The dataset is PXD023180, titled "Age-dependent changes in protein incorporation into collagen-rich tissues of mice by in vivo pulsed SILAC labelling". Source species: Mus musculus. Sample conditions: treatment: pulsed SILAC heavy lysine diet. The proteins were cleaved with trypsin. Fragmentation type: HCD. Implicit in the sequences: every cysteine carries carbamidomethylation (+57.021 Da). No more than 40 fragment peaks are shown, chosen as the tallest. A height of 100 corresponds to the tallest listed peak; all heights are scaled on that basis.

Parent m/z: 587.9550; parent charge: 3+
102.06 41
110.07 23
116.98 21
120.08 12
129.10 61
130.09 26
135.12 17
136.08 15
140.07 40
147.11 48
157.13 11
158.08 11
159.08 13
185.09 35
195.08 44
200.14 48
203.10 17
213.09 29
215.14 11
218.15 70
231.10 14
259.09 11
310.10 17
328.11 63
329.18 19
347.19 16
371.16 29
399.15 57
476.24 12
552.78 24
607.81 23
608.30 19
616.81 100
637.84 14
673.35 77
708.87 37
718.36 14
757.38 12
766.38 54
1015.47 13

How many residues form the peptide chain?
It has 15 residues.

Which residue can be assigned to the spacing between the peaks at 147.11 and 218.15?
gap=71.04; residue=alanine (A); residue mass=71.04

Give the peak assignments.
616.81 → y10 2+
673.35 → y11 2+
218.15 → y2
328.11 → b3-H2O
129.10 → y1-H2O
399.15 → b4-H2O
766.38 → y13 2+
147.11 → y1
200.14 → y2-H2O
102.06 → a1
708.87 → y12 2+
213.09 → b2-H2O
130.09 → y1-NH3
552.78 → y9 2+
607.81 → y10-H2O 2+
329.18 → y3-H2O
608.30 → y10-NH3 2+
203.10 → a2
347.19 → y3
718.36 → y6
231.10 → b2
476.24 → y4
757.38 → y13-H2O 2+
259.09 → int(EE)

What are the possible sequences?
ETDAIQRTEELEEAK [very strong]

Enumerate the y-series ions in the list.
y1, y2, y3, y4, y6, y9, y10, y11, y12 and y13.